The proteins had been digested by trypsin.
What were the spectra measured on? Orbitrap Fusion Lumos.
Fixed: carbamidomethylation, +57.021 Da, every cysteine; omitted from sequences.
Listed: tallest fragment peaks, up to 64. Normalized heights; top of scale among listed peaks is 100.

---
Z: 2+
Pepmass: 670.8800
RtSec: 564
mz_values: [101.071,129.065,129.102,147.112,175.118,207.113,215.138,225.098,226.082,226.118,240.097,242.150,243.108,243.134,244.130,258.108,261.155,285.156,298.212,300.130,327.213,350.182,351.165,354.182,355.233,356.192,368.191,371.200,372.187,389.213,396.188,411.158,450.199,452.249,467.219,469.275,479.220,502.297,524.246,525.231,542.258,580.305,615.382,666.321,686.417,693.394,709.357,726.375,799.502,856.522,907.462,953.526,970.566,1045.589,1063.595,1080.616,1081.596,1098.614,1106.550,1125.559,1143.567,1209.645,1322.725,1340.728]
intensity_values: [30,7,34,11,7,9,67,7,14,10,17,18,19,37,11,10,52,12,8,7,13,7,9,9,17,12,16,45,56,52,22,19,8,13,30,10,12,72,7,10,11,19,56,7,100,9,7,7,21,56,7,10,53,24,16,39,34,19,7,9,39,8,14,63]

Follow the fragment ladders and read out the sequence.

A precursor at m/z 670.8800 with charge 2+ means a neutral mass of 1339.745 Da.

Reading the y ions from the C-terminus, with water plus a proton (19.018) as the start:
y1 147.112: +128.094 = K
y2 261.155: +114.043 = N
y3 389.213: +128.058 = Q
y4 502.297: +113.084 = L/I
y5 615.382: +113.085 = L/I
y6 686.417: +71.035 = A
y7 799.502: +113.085 = L/I
y8 856.522: +57.020 = G
y9 970.566: +114.044 = N
y10 1098.614: +128.048 = Q
Whole peptide (MH+) minus the last y ion: 242.14 = tentatively E + L/I, or K + N, order unknown

Start at 1.007 (a proton) and follow the b series from the N-terminus:
b2 243.134: +242.127 = tentatively E + L/I, or K + N, order unknown
b ion 542.258: +299.124 = a stretch of undetermined residues
b ion 726.375: +184.117 = tentatively A + L/I, order unknown

Result: (242.127 Da)QNGLALLQNK, incomplete where a mass is shown. Each L may be isoleucine.

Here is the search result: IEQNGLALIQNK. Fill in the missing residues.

242.127 Da is IE, whose residues add up to 242.127.
The peptide's calculated mass is 1339.746 Da.

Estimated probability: 0.99
Labelled peaks:
101.071: Q immonium
129.102: y1-H2O
147.112: y1
215.138: a2
240.097: internal EQ-H2O
242.150: internal IQ
243.108: internal QN
243.134: b2
244.130: y2-NH3
258.108: internal EQ
261.155: y2
285.156: internal NGL
298.212: internal LAL
300.130: internal QNG
355.233: internal LIQ
356.192: internal IQN
371.200: y3-H2O
372.187: y3-NH3
389.213: y3
467.219: b4-H2O
469.275: internal LIQN
502.297: y4
524.246: b5-H2O
525.231: b5-NH3
542.258: b5
615.382: y5
686.417: y6
726.375: b7
799.502: y7
856.522: y8
970.566: y9
1081.596: y10-NH3
1098.614: y10
1209.645: y11-H2O